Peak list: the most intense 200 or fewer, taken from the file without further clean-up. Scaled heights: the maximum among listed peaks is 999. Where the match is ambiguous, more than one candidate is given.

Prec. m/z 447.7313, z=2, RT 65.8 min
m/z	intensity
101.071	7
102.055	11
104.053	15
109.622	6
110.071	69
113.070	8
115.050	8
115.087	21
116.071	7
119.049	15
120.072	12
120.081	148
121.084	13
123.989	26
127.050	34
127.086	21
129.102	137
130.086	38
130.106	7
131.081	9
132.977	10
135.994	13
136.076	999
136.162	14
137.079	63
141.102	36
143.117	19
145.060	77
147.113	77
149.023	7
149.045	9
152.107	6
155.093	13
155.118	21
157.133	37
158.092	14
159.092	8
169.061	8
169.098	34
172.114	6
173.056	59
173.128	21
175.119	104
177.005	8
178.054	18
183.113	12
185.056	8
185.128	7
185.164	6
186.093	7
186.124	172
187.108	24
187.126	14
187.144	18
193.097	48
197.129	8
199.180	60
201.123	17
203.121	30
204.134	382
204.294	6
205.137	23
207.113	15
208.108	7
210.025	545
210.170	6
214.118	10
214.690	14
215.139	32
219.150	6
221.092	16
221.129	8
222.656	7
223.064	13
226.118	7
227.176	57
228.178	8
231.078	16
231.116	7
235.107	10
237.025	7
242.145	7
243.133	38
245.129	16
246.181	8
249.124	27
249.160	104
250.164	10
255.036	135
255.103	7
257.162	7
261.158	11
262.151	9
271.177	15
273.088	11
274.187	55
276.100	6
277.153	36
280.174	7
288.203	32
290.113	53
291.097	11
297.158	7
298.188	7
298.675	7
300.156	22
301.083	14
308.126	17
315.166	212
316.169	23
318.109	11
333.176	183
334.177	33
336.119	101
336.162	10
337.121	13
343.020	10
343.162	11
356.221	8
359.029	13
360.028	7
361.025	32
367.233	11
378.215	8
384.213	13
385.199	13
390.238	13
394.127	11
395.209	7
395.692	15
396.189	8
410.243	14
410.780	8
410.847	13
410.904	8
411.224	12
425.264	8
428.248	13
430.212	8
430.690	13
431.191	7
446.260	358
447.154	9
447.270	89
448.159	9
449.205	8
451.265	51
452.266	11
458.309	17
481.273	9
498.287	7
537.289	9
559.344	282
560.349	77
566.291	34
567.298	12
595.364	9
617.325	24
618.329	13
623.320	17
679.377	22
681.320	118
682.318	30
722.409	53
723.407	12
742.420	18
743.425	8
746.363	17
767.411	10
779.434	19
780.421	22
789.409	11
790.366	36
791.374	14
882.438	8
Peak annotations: 147.113 = y1; 204.134 = y2; 333.176 = y3; 559.344 = y5; 280.174 = y5^2; 722.409 = y6; 779.434 = y7; 173.056 = b2; 336.119 = b3; 129.102 = y1-18; 130.086 = y1-17; 186.124 = y2-18; 187.108 = y2-17; 315.166 = y3-18; 428.248 = y4-18; 318.109 = b3-18; 145.060 = a2; 308.126 = a3; 193.097 = internal-GY-28; 199.180 = internal-IL-28; 215.139 = internal-LE-28; 221.092 = internal-GY; 227.176 = internal-IL; 243.133 = internal-LE; 249.160 = internal-YI-28; 277.153 = internal-YI; 300.156 = internal-LEG; 334.177 = internal-GYI; 356.221 = internal-ILE; 390.238 = internal-YIL; 102.055 = imm. E; 136.076 = imm. Y; 130.106 = y1-18+i; 137.079 = imm. Y+i; 187.126 = y2-18+i; 205.137 = y2+i; 228.178 = internal-IL+i; 250.164 = internal-YI-28+i; 316.169 = y3-18+i; 337.121 = b3+i; 560.349 = y5+i; 723.407 = y6+i
Assignment: DGYILEGK
Estimated confidence: 0.99
Theoretical neutral mass: 893.4494 Da
Precursor mass error: -1.6 ppm
Share of listed intensity explained: 52%
Bonds covered: 6 of 7
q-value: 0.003
Stretches of unproven order: none

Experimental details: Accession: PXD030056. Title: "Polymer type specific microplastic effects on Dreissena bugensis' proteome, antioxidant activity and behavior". The origin of the sample is Dreissena rostriformis bugensis. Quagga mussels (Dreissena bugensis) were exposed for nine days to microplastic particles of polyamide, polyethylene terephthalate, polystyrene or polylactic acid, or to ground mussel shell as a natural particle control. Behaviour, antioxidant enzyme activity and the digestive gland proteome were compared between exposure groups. Recorded for this sample: material: digestive gland. Digestion protease: trypsin. Instrument of acquisition: Q Exactive HF-X.